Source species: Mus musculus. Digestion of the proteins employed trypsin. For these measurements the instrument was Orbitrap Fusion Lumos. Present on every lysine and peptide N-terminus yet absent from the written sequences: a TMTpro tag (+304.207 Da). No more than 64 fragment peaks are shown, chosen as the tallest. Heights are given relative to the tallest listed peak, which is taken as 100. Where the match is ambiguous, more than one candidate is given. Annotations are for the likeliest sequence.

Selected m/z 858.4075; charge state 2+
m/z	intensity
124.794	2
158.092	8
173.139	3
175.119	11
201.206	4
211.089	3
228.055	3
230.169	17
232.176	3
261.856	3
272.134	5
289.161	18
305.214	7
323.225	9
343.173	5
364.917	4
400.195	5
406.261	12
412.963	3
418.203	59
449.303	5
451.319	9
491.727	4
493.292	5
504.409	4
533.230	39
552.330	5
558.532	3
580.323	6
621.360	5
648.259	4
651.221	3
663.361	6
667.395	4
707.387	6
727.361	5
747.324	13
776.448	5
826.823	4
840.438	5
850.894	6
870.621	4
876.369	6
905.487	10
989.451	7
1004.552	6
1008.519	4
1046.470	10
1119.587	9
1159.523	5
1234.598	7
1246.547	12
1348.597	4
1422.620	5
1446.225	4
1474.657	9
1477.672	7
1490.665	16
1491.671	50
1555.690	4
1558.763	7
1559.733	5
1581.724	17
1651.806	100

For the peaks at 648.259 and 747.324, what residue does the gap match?
The spacing of 99.065 matches valine (V), whose residue mass is 99.068.

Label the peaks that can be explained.
175.119 y1 +R, 289.161 y3 +GG, 418.203 y4 +E, 533.230 y5 +D, 648.259 y6 +D, 747.324 y7 +V, 876.369 y8 +E, 989.451 y9 +L, 406.261 b1 +T, 493.292 b2 +S, 580.323 b3 +S, 727.361 b4 +M(ox), 840.438 b5 +L, 158.092 y1-NH3, 272.134 y3-NH3, 400.195 y4-H2O, 1159.523 y11-CH4SO, 1246.547 y12-CH4SO, 663.361 b4-CH4SO, 776.448 b5-CH4SO, 905.487 b6-CH4SO, 1004.552 b7-CH4SO, 1119.587 b8-CH4SO, 552.330 a3, 305.214 intact tag

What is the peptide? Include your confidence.
1. TSSM(ox)LEVDDEGGR - 99%

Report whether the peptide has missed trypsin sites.
No.

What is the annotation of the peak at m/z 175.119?
m/z 175.119 represents y1, namely the last residue (R), charge 1+.